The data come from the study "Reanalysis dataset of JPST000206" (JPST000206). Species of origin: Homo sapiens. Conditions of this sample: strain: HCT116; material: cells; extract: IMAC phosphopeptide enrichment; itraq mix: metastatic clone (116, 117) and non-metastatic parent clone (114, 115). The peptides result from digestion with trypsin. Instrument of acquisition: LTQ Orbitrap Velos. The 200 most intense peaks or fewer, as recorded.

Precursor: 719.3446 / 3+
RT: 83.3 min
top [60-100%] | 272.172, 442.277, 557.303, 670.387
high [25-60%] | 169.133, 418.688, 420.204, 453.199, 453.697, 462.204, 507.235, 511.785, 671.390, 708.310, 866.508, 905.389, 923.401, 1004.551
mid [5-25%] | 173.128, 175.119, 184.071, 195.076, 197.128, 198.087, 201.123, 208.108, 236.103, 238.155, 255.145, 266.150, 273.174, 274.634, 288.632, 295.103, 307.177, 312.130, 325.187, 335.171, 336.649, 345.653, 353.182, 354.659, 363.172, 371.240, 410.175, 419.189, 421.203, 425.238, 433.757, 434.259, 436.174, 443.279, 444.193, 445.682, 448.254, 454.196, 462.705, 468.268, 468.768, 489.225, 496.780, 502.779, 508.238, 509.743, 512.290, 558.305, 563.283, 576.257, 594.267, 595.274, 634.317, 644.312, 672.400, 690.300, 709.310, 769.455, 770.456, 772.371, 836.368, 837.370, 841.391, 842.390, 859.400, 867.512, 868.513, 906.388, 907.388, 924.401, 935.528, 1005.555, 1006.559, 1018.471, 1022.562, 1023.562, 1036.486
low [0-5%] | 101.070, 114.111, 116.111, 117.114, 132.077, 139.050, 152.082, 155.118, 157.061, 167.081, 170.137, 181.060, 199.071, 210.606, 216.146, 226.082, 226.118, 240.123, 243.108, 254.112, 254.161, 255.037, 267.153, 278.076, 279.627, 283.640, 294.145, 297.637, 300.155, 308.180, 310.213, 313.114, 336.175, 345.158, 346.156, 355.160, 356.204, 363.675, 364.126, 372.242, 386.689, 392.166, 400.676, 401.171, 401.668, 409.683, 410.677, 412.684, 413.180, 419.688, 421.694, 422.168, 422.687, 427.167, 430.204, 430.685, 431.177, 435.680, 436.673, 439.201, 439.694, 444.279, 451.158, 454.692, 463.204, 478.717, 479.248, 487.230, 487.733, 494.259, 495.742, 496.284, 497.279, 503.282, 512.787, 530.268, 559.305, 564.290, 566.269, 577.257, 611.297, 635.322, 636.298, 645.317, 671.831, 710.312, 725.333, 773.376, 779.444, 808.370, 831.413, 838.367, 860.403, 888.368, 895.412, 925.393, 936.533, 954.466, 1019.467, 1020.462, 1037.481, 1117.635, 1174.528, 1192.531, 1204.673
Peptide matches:
1) (itraq4)-AGM(ox)SSNQSISS(ph)PVLDAVPR - 0.95
Monoisotopic mass: 2155.0102 Da | Error: +0.8 ppm | Matched intensity: 61% | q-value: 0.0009 | Observed mass: 2155.012 Da | Stretches of unproven order: G2-M3, S10-S11
Peaks accounted for: 670.387 [y6] | 442.277 [y4] | 272.172 [y2] | 557.303 [y5] | 708.310 [b6] | 866.508 [y8] | 905.389 [b8-H2O] | 671.390 [y6 M+1] | 169.133 [PV-CO internal] | 420.204 [b3] | 507.235 [b4] | 923.401 [b8] | 511.785 [y10-H3PO4++] | 769.455 [y7] | 836.368 [b7] | 255.145 [y2-NH3] | 594.267 [b5] | 867.512 [y8 M+1] | 558.305 [y5 M+1] | 906.388 [b8-H2O M+1] | 443.279 [y4 M+1] | 371.240 [y3] | 1022.562 [y10-H3PO4] | 468.268 [y9-H3PO4++] | 197.128 [PV internal] | 709.310 [b6 M+1] | 433.757 [y8++] | 175.119 [y1] | 644.312 [b6-CH4SO] | 576.257 [b5-H2O] | 512.290 [y10-H3PO4++ M+1] | 770.456 [y7 M+1] | 772.371 [b7-CH4SO] | 173.128 [SI-CO internal] | 924.401 [b8 M+1] | 935.528 [y9-H3PO4] | 273.174 [y2 M+1] | 859.400 [b8-CH4SO] | 489.225 [b4-H2O] | 837.370 [b7 M+1] | 1036.486 [b9] | 1023.562 [y10-H3PO4 M+1] | 421.203 [b3 M+1] | 1018.471 [b9-H2O] | 907.388 [b8-H2O M+2] | 201.123 [SI internal] | 468.768 [y9-H3PO4++ M+1] | 672.400 [y6 M+2] | 425.238 [PVLD internal] | 508.238 [b4 M+1] | 690.300 [b6-H2O] | 595.274 [b5 M+1] | 434.259 [y8++ M+1] | 868.513 [y8 M+2] | 364.126 [S(ph)PV internal] | 116.111 [tag reporter] | 645.317 [b6-CH4SO M+1] | 117.114 [tag reporter] | 936.533 [y9-H3PO4 M+1] | 1019.467 [b9-H2O M+1] | 773.376 [b7-CH4SO M+1] | 356.204 [b3-CH4SO] | 512.787 [y10-H3PO4++ M+2] | 559.305 [y5 M+2] | 710.312 [b6 M+2] | 243.108 [NQ internal] | 577.257 [b5-H2O M+1] | 300.155 [LDA internal] | 255.037 [SS(ph) internal] | 1037.481 [b9 M+1] | 310.213 [PVL internal] | 451.158 [SS(ph)PV internal] | 808.370 [a7] | 114.111 [tag reporter] | 496.284 [PVLDA internal] | 372.242 [y3 M+1] | 1192.531 [b11-H3PO4] | 101.070 [imm Q] | 860.403 [b8-CH4SO M+1] | 566.269 [a5] | 838.367 [b7 M+2] | 895.412 [a8] | 254.161 [y2-H2O] | 216.146 [b1] | 925.393 [b8 M+2] | 530.268 [b5-CH4SO] | 444.279 [y4 M+2] | 1020.462 [b9-H2O M+2] | 170.137 [PV-CO internal M+1]